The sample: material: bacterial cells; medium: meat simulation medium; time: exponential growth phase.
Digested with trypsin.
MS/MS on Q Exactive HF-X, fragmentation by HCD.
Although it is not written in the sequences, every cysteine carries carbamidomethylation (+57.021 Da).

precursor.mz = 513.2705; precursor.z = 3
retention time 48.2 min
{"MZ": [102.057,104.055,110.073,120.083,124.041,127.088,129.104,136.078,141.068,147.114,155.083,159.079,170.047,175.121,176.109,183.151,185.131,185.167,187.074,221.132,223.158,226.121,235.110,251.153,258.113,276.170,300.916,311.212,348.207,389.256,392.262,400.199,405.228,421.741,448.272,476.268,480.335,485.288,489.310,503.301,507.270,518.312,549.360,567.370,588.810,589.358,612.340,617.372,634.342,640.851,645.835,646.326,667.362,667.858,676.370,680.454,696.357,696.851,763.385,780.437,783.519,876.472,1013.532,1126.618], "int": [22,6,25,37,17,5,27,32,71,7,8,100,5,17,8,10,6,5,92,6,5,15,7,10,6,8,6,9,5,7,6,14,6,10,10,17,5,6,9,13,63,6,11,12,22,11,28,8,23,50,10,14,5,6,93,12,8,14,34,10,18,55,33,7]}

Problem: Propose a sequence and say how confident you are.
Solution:
#1 GEAGPLHLEMNLTR: confident

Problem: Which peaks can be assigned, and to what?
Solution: 159.079: a2, 676.370: y12²⁺, 187.074: b2, 507.270: y8²⁺, 876.472: y7, 640.851: y11²⁺, 763.385: y6, 1013.532: y8, 612.340: y10²⁺, 110.073: imm H, 634.342: y5, 102.057: imm E, 175.121: y1, 226.121: AGP internal, 503.301: y4, 251.153: LH internal, 276.170: y2, 155.083: GP internal, 1126.618: y9, 389.256: y3, 104.055: imm M, 258.113: b3, 667.858: y12-NH3²⁺, 405.228: GPLH internal, 485.288: y4-H2O, 348.207: PLH internal, 127.088: GP-CO internal, 667.362: y12-H2O²⁺, 223.158: LH-CO internal